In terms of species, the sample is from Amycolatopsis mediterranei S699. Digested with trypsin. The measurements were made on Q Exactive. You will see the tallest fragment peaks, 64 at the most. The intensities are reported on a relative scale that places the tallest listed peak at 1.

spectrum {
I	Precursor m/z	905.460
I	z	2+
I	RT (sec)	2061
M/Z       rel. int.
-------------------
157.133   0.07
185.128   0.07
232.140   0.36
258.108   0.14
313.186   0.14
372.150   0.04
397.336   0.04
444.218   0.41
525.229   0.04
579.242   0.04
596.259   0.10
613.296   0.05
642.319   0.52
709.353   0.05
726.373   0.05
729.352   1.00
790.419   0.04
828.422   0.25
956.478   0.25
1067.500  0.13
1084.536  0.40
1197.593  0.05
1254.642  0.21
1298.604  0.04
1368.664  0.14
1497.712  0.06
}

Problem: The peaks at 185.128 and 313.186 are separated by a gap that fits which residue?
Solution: Peak-to-peak difference 128.058; matches glutamine (Q), residue mass 128.059.

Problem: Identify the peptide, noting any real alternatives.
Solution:
#1 ALQENGIQQVSPTPDGR: high

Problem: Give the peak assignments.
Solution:
* 232.140 = y2
* 444.218 = y4
* 642.319 = y6
* 729.352 = y7
* 828.422 = y8
* 956.478 = y9
* 1084.536 = y10
* 1254.642 = y12
* 1497.712 = y14
* 185.128 = b2
* 313.186 = b3
* 613.296 = b6
* 726.373 = b7
* 1067.500 = y10-NH3
* 709.353 = b7-NH3
* 157.133 = a2
* 258.108 = internal QE
* 372.150 = internal QEN

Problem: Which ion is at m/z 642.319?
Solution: Ion y6 is the peak at m/z 642.319: the last 6 residues (PTPDGR), charge 1+.

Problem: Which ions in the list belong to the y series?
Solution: y2, y4, y6, y7, y8, y9, y10, y12 and y14.

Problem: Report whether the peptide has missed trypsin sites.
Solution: No site was missed.

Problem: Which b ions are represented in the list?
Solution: b2, b3, b6 and b7.